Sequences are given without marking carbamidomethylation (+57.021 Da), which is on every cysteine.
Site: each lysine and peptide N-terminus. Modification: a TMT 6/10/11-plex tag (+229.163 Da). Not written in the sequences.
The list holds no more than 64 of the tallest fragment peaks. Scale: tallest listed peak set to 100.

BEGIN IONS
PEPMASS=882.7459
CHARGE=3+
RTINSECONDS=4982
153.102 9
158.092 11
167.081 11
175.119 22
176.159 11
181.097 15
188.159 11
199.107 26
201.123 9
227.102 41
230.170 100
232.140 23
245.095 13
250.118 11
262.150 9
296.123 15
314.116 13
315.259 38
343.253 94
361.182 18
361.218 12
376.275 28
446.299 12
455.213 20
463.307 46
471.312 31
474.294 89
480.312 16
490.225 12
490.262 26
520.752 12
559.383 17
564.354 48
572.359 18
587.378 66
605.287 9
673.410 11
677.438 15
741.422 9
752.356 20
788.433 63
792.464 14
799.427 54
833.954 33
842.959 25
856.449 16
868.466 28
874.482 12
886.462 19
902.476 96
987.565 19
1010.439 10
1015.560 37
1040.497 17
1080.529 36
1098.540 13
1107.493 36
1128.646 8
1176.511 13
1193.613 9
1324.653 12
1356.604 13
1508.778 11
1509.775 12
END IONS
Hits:
1. LQTTDNLLPM[+15.9949]S[+79.9663]PEEFDEVSR | 99%
Modifications: oxidation on M10 and phosphorylation on S11 | Chemical formula: C107[13C]4H178N26[15N]O43PS | Calculated monoisotopic mass: 2645.2135 Da | Cleavages seen: 16 of 19 | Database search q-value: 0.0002 | From protein: Signal transducer and activator of transcription 1-alpha/beta (STAT1, P42224) | Protein's organism: Homo sapiens
Identified fragments:
y1: 175.119
y2: 262.150
y3: 361.218
y4: 490.262
y5: 605.287
y6: 752.356
y8: 1010.439
y9: 1107.493
b1: 343.253
b2: 471.312
b3: 572.359
b4: 673.410
b5: 788.433
b6: 902.476
b7: 1015.560
b8: 1128.646
y1-NH3: 158.092
y10-H3PO4: 1176.511
a1: 315.259
a6: 874.482
a7: 987.565
intact tag: 230.170

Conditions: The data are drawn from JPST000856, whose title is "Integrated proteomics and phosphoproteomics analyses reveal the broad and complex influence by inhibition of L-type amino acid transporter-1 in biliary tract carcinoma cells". The sample was obtained from Homo sapiens. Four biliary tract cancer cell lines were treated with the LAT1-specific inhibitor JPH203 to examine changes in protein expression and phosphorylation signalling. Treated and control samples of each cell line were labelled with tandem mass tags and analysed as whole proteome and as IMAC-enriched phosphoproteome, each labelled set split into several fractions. Sample details: strain: KKU-100; material: biliary tract cancer cells; extract: IMAC phosphopeptide enrichment. Protein digestion was performed with trypsin. The mass spectrometer was Q Exactive.